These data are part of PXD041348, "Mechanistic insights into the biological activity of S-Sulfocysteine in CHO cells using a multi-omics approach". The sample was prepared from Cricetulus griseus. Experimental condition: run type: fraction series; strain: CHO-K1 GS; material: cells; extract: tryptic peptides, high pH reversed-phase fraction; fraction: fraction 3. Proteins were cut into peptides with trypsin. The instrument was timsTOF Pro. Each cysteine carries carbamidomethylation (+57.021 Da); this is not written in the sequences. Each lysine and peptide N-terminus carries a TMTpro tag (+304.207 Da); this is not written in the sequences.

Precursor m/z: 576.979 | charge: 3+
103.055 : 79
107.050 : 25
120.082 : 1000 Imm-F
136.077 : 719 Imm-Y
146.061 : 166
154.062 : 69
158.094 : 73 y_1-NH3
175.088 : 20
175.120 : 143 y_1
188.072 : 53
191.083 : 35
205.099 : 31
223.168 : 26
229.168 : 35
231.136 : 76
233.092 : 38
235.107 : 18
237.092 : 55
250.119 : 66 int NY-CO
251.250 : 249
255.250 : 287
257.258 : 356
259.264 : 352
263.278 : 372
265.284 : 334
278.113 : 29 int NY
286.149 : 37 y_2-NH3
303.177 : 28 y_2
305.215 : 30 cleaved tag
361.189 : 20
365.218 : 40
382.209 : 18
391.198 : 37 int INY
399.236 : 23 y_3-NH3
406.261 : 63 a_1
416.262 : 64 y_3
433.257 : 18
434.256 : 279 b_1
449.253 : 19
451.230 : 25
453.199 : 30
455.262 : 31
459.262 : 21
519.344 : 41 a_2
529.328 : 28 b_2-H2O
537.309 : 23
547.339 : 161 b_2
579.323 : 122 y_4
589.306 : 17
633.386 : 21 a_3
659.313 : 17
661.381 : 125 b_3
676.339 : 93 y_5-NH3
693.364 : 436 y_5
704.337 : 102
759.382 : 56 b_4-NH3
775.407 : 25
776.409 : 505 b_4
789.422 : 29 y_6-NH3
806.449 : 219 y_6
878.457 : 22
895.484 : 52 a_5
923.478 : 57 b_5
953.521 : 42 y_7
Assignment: ELNDFINYLQR
Confidence in the match: firm
Modifications: only the fixed ones; Elemental formula: C72[13C]7H122N18[15N]2O23; Calculated monoisotopic mass: 1727.9167 Da; Matched intensity: 60%; Cleavages seen: 10 of 10; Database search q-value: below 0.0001; Precursor neutral mass: 1727.915 Da; Residues the ladder does not order: none